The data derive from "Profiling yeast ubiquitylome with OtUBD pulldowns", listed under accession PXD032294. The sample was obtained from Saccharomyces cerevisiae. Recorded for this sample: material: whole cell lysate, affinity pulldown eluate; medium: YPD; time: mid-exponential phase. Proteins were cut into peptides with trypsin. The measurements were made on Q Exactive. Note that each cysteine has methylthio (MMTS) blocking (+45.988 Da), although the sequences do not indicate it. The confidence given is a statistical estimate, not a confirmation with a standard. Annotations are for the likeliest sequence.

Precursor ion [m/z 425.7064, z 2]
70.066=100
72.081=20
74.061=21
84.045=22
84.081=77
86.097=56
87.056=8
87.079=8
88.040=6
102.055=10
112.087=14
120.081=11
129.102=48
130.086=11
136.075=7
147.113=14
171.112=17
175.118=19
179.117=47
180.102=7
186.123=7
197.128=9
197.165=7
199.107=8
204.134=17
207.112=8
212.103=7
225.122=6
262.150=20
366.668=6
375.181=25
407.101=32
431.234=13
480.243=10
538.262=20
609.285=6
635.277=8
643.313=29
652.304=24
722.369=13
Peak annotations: 175.12 (y1 +R) | 262.15 (y2 +S) | 538.26 (y4 +FE) | 652.30 (y5 +N) | 375.18 (y6(2+) +P) | 199.11 (b2 +TP) | 635.28 (y5-17) | 366.67 (y6-17(2+)) | 74.06 (a1) | 171.11 (a2) | 70.07 (imm. P) | 84.05 (imm. E-18) | 87.06 (imm. N) | 102.06 (imm. E) | 112.09 (imm. R-17) | 120.08 (imm. F)
Likeliest peptide: TPNFESR [99%]
Modifications: none
Calculated mass: 849.3981 Da
Error: +0.2 ppm
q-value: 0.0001
From protein: Uncharacterized protein YMR160W (YMR160W, Q03823)
Residues: 534-540
Species: Saccharomyces cerevisiae
Observed mass: 849.398 Da
Residues the ladder does not order: F4-E5